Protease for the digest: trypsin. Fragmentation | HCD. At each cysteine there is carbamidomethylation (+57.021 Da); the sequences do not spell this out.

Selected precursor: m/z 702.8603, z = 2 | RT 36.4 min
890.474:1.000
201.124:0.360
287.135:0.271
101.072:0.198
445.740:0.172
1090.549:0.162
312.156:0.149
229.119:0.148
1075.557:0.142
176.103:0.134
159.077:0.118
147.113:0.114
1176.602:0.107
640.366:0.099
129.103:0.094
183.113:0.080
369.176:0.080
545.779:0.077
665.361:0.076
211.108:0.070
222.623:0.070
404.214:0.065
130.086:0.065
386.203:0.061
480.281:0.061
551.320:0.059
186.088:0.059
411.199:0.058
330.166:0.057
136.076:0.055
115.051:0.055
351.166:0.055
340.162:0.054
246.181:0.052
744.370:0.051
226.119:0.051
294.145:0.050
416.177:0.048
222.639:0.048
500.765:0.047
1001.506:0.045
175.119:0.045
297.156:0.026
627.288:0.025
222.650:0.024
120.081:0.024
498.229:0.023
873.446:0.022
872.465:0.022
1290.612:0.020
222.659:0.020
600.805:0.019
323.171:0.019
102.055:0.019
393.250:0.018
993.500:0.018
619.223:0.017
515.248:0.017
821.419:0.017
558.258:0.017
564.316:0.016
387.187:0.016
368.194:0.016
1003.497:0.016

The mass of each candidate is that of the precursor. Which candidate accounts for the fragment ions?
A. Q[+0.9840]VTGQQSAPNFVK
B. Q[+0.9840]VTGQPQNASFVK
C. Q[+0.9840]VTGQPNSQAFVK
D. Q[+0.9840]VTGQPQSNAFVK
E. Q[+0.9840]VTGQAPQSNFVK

Choose B, Q[+0.9840]VTGQPQNASFVK. Matched b and y ions per candidate: 11 for A, 14 for B, 11 for C, 12 for D and 11 for E.

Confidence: 0.99
Peak identities: 147.11 y1, 246.18 y2, 393.25 y3, 480.28 y4, 551.32 y5, 665.36 y6, 890.47 y8, 445.74 y8++, 1075.56 y10, 1176.60 y11, 229.12 b2, 330.17 b3, 387.19 b4, 515.25 b5, 129.10 y1-H2O, 130.09 y1-NH3, 872.47 y8-H2O, 873.45 y8-NH3, 1001.51 y9-NH3, 500.77 y9-H2O++, 211.11 b2-H2O, 312.16 b3-H2O, 369.18 b4-H2O, 102.06 a1, 201.12 a2, 159.08 internal TG, 186.09 internal GQ, 226.12 internal QP, 287.14 internal TGQ, 340.16 internal PQN, 386.20 internal VTGQ, 411.20 internal GQPQ, 498.23 internal PQNAS, 101.07 Q immonium, 120.08 F immonium